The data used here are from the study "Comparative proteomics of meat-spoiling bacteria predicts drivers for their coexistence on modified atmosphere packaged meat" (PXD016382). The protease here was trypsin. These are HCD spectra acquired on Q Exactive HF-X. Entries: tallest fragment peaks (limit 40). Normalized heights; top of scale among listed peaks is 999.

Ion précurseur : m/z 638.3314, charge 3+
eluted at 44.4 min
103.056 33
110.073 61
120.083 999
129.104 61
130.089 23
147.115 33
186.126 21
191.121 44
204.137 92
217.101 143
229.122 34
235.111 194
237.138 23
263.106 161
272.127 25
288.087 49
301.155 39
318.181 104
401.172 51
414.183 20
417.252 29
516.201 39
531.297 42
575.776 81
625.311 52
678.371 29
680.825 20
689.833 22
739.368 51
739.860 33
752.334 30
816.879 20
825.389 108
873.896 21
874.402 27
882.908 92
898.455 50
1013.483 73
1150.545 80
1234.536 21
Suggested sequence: TDEVMKPFYGTIQAQGK (low)
Peak labels:
ion	m/z
immonium F	120.083
y1-NH3	130.089
y1	147.115
y2	204.137
y5	531.297
b10-H2O++	575.776
b10-H2O	1150.545